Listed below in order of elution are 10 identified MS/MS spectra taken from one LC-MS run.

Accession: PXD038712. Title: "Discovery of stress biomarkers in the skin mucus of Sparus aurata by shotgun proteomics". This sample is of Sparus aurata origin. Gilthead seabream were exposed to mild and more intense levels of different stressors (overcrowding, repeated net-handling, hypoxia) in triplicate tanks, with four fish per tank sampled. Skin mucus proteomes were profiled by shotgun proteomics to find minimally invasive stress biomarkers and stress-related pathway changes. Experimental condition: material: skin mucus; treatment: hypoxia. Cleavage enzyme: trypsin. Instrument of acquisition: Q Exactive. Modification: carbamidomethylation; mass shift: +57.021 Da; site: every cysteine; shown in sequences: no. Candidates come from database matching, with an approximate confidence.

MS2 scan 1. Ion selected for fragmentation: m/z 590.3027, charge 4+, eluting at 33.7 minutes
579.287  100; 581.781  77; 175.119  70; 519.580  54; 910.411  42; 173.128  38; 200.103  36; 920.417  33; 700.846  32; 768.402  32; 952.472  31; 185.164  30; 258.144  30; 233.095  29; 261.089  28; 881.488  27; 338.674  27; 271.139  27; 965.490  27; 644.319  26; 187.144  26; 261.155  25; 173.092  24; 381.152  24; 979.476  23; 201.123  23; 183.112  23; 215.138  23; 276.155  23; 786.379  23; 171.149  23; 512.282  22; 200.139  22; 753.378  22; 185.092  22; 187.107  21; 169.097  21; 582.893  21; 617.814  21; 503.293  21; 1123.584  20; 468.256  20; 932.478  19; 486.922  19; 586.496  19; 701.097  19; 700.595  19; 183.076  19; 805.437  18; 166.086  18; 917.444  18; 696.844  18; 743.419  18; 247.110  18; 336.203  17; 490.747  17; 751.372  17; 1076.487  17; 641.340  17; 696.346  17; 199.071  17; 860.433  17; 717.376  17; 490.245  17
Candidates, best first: {"VVHDQPASTTAQNQLQQHVEK": "90%"}
Molecular formula: C99H160N32O35 | Precursor error: +3.9 ppm | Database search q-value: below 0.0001 | Taxon: Sparus aurata | Measured neutral mass: 2357.182 Da | Residues the ladder does not order: V1-H3, D4-Q5, A7-Q12, N13-Q14, H18-V19, E20-K21
Matched peaks:
- y2, 276.16
- y4, 512.28
- y6, 768.40
- y7, 881.49
- y9, 1123.58
- b3, 336.20
- b5, 579.29
- b6++, 338.67
- y2-H2O, 258.14
- y6-NH3, 751.37
- y10-NH3++, 617.81
- b9-H2O, 917.44
- a2, 171.15
- internal-HDQ, 381.15

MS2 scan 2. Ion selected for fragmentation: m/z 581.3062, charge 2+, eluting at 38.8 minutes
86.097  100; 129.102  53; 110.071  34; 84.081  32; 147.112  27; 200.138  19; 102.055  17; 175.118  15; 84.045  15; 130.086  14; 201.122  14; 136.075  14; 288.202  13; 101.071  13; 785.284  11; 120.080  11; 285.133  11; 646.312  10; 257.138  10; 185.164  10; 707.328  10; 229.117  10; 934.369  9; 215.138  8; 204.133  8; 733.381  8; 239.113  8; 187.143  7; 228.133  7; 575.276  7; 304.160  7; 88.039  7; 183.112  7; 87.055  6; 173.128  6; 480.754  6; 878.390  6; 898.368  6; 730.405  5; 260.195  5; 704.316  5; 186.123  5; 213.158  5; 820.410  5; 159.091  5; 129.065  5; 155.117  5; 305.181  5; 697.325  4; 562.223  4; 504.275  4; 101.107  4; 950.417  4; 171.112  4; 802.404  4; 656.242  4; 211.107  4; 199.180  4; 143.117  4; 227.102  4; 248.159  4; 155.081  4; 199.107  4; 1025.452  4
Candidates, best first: {"EVLLSTSQER": "90%"}
Molecular formula: C48H84N14O19 | Precursor error: -5.0 ppm | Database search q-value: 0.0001 | Taxon: Sparus aurata | Measured neutral mass: 1160.598 Da | Residues the ladder does not order: E1-V2, S5-Q8
Matched peaks:
- y1, 175.12
- y2, 304.16
- y6, 707.33
- y7, 820.41
- b2, 229.12
- y7-H2O, 802.40
- b2-H2O, 211.11
- a1, 102.06
- a2, 201.12
- imm E-H2O, 84.05
- imm L/I, 86.10
- imm Q, 101.07

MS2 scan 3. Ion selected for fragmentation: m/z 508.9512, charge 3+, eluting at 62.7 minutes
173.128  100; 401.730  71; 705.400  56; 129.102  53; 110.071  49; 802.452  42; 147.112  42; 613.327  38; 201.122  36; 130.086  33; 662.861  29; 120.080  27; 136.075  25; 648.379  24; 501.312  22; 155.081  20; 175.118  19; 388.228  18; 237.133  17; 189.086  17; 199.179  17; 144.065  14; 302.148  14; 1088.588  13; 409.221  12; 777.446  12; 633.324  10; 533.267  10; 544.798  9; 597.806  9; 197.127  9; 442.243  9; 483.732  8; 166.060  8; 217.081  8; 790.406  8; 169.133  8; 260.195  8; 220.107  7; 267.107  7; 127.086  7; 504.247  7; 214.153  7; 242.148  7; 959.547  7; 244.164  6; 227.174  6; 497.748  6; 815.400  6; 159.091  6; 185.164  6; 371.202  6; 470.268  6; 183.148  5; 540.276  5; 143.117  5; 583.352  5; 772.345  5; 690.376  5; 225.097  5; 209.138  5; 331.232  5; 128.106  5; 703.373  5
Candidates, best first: {"SIVHETERLEALK": "99%"}
Molecular formula: C66H113N19O22 | Precursor error: +0.7 ppm | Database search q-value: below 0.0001 | Taxon: Sparus aurata | Measured neutral mass: 1523.832 Da | Residues the ladder does not order: S1-I2, T6-E10
Matched peaks:
- y1, 147.11
- y2, 260.20
- y3, 331.23
- y8, 959.55
- y9, 1088.59
- y9++, 544.80
- y10++, 613.33
- y10+++, 409.22
- y11++, 662.86
- y11+++, 442.24
- b2, 201.12
- b10++, 597.81
- b11++, 633.32
- y1-H2O, 129.10
- y1-NH3, 130.09
- a2, 173.13
- internal-RLEA, 470.27
- imm H, 110.07
Likely co-fragmented peptide: DTPGFIVNR/2 at m/z 509.77, with y1 175.12, b2 217.08, y3 388.23, y4 501.31, y5 648.38, y6 705.40, y7 802.45

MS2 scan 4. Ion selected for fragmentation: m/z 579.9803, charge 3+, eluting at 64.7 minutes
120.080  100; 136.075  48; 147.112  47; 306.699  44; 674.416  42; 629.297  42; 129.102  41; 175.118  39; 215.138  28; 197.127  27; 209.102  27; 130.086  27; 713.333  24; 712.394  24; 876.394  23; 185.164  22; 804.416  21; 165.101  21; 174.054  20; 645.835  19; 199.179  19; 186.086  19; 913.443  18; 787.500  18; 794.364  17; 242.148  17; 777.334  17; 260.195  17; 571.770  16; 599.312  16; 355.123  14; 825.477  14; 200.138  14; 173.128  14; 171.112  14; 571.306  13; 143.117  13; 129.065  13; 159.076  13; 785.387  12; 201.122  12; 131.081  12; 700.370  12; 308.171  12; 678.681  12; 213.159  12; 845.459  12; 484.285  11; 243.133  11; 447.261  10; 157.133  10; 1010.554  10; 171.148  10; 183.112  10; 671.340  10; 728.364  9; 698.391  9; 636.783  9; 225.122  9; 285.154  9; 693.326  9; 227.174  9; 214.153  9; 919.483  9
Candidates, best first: {"AREGSQVGQLIDSHIK": "99%"}
Molecular formula: C73H124N24O25 | Precursor error: +1.2 ppm | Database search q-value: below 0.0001 | Taxon: Sparus aurata | Measured neutral mass: 1736.919 Da | Residues the ladder does not order: A1-Q6
Matched peaks:
- y1, 147.11
- y2, 260.20
- y4, 484.29
- y5, 599.31
- y6, 712.39
- y7, 825.48
- y9, 1010.55
- b6, 629.30
- b7, 728.36
- b8, 785.39
- b9, 913.44
- b13++, 671.34
- y1-H2O, 129.10
- y1-NH3, 130.09
- a7, 700.37
- internal-QVG, 285.15

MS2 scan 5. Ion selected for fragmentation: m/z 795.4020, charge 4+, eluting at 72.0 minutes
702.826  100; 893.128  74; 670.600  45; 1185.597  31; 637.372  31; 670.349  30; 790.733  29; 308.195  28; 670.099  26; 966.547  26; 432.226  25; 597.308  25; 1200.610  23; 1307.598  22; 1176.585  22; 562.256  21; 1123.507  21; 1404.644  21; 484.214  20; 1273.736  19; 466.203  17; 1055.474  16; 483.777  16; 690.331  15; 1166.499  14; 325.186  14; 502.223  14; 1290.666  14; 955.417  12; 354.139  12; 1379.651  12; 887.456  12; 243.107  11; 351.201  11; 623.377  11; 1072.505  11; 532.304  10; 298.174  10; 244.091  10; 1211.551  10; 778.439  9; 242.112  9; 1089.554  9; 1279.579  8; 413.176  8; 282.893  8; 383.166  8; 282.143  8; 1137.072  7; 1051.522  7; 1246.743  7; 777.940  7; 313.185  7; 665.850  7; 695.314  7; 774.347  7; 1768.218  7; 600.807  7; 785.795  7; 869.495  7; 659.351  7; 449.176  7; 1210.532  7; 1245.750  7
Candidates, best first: {"TSAGGGAPPLPPGRPGPPPLPPSPAGGEDHSTPR": "90%"}
Molecular formula: C139H216N42O44 | Precursor error: -5.2 ppm | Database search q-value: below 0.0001 | Taxon: Sparus aurata | Measured neutral mass: 3177.579 Da | Residues the ladder does not order: T1-A7, P9-L10, P12-L20, P24-A25, G26-D29, H30-R34
Matched peaks:
- y5, 597.31
- y9, 955.42
- y11, 1123.51
- y11++, 562.26
- y12, 1210.53
- y13, 1307.60
- y14, 1404.64
- y14++, 702.83
- y23++, 1137.07
- y24++, 1185.60
- y24+++, 790.73
- y26++, 1290.67
- y27+++, 893.13
- b7, 502.22
- y6-NH3, 695.31
- y21-NH3++, 1051.52
- y24-H2O++, 1176.59
- b3-H2O, 242.11
- b6-H2O, 413.18
- b7-H2O, 484.21
- internal-AGGG, 243.11
- internal-GGE, 244.09
- internal-PPS, 282.14
- internal-PPL, 308.20

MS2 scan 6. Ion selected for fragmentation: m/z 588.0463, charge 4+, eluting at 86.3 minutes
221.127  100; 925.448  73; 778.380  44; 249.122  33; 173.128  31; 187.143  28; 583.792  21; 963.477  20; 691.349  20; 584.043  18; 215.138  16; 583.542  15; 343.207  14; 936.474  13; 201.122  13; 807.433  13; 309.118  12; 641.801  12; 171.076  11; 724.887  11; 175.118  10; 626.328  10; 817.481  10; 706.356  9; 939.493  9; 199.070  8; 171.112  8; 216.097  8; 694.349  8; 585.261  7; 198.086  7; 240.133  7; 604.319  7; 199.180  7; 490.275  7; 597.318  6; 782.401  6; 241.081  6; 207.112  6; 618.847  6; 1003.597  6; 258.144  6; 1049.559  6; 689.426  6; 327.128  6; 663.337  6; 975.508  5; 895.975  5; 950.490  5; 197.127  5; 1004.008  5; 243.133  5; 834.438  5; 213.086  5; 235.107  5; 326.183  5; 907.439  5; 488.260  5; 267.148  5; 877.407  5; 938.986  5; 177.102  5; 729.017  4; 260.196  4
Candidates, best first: {"QSQESSTDRPALLELDRFEK": "90%"}
Molecular formula: C99H161N29O37 | Precursor error: -2.0 ppm | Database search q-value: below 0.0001 | Taxon: Sparus aurata | Measured neutral mass: 2348.156 Da | Residues the ladder does not order: Q1-S2, Q3-E4, S6-L12, D16-K20
Matched peaks:
- y5, 694.35
- y6, 807.43
- y7, 936.47
- y8, 1049.56
- y15+++, 597.32
- y16++, 938.99
- y16+++, 626.33
- b2, 216.10
- y2-H2O, 258.14
- b2-H2O, 198.09
- b2-NH3, 199.07
- b3-NH3, 327.13
- b11-H2O++, 585.26
- b12-H2O++, 641.80
- b16-NH3++, 877.41
- precursor-H2O++++, 583.54
- precursor-NH3++++, 583.79
- precursor-NH3++++ 13C, 584.04
- y16++ 13C, 939.49

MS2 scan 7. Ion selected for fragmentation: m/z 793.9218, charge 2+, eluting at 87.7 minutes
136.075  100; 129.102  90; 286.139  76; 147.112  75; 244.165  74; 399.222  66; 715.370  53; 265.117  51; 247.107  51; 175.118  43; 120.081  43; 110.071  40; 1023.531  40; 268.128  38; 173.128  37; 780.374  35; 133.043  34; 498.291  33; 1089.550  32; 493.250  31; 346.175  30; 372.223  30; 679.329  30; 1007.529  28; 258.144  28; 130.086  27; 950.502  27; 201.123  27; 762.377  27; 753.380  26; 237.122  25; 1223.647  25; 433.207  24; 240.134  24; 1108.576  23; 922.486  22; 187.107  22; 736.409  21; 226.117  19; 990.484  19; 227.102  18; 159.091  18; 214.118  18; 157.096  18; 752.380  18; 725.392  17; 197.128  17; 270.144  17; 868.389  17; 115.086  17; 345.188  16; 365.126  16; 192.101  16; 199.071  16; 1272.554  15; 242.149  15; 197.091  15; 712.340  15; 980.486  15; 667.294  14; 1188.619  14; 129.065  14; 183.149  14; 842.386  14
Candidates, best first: {"[+42.0106]-ATALVVSSSAATNPQK": "90%"}
Molecular formula: C67H115N19O25 | Precursor error: -1.3 ppm | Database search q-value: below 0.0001 | Taxon: Sparus aurata | Measured neutral mass: 1585.829 Da | Residues the ladder does not order: A1-A3, S7-N13, P14-Q15
Matched peaks:
- y1, 147.11
- y3, 372.22
- y10, 990.48
- y11, 1089.55
- y12, 1188.62
- b3, 286.14
- b4, 399.22
- b5, 498.29
- y1-H2O, 129.10
- y1-NH3, 130.09
- b2-H2O, 197.09
- b3-H2O, 268.13
- a2, 187.11
- a3, 258.14
Likely co-fragmented peptide: YTVSITWGGQHIPK/2 at m/z 793.92, with y2 244.17, b2 265.12, y7 736.41, y8 922.49, y9 1023.53, y11 1223.65

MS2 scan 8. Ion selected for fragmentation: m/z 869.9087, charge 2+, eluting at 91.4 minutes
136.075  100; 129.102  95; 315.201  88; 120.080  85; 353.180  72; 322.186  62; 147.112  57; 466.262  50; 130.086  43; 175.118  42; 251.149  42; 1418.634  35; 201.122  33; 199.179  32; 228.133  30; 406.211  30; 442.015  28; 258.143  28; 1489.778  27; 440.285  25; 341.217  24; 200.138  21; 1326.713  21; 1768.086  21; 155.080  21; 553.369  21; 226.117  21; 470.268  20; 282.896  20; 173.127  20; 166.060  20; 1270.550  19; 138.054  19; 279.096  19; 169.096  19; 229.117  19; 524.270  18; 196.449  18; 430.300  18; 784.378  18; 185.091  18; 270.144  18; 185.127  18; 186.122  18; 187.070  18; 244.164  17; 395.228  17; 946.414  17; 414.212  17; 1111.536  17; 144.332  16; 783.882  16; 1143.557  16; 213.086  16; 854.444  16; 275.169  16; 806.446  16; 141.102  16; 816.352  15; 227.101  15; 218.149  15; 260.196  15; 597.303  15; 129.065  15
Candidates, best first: {"YDNSGM[+15.9949]QVWVEVPAK": "90%"}
Molecular formula: C77H115N19O25S | Precursor error: -0.2 ppm | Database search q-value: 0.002 | Taxon: Sparus aurata | Measured neutral mass: 1737.803 Da | Residues the ladder does not order: Y1-D2, N3-V12
Matched peaks:
- y1, 147.11
- y2, 218.15
- y3, 315.20
- b2, 279.10
- y1-H2O, 129.10
- y1-NH3, 130.09
- y2-H2O, 200.14
- y2-NH3, 201.12
- imm Y, 136.08

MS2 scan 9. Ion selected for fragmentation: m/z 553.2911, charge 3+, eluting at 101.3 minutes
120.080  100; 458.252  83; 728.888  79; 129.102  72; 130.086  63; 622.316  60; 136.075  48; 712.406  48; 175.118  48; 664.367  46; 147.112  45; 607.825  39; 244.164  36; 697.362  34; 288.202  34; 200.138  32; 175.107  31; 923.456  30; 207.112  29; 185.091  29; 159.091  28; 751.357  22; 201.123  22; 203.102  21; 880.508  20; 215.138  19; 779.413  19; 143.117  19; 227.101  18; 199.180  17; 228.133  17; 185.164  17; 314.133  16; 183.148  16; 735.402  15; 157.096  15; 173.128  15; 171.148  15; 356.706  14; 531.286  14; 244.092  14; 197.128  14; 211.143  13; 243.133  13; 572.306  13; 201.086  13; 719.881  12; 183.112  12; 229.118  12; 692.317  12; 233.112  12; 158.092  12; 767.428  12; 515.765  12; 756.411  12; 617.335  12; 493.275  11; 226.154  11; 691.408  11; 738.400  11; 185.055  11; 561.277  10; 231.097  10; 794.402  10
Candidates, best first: {"KPVWADPEIGSFSPK": "90%"}
Molecular formula: C78H116N18O22 | Precursor error: +0.2 ppm | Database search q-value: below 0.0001 | Taxon: Sparus aurata | Measured neutral mass: 1656.851 Da | Residues the ladder does not order: K1-P2, V3-D6, P7-E8, G10-S13
Matched peaks:
- y1, 147.11
- y2, 244.16
- y6, 622.32
- y7, 735.40
- b2, 226.15
- b6, 697.36
- b8, 923.46
- y1-H2O, 129.10
- y1-NH3, 130.09
- y3-H2O++, 157.10
- imm F, 120.08
- imm W, 159.09

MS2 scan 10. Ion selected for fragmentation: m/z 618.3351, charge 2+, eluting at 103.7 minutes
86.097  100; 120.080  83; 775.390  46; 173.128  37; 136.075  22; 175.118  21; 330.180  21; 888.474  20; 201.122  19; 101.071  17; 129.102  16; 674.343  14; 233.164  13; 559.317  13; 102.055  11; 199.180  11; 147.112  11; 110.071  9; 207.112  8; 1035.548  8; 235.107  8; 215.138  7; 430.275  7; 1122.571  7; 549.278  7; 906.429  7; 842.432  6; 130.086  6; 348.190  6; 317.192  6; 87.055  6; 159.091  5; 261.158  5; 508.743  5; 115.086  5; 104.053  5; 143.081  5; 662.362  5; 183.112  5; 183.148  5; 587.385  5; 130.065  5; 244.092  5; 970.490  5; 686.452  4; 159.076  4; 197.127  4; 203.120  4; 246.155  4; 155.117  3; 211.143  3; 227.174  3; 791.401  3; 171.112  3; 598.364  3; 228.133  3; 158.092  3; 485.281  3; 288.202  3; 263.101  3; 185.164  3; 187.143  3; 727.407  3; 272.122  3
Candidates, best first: {"LSFLTDEIAAR": "99%"}
Molecular formula: C55H90N14O18 | Precursor error: -0.1 ppm | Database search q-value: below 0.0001 | Taxon: Sparus aurata | Measured neutral mass: 1234.656 Da | Residues the ladder does not order: none
Matched peaks:
- y1, 175.12
- y2, 246.16
- y3, 317.19
- y4, 430.28
- y5, 559.32
- y6, 674.34
- y7, 775.39
- y8, 888.47
- y9, 1035.55
- y10, 1122.57
- b2, 201.12
- b3, 348.19
- y1-NH3, 158.09
- b2-H2O, 183.11
- b3-H2O, 330.18
- a2, 173.13
- internal-AA-CO, 115.09
- internal-AA, 143.08
- internal-LT-CO, 187.14
- internal-LT-H2O, 197.13
- internal-SF-CO, 207.11
- internal-LT, 215.14
- internal-FL-CO, 233.16
- internal-SF, 235.11
- internal-FL, 261.16
- imm L/I, 86.10
- imm E, 102.06
- imm F, 120.08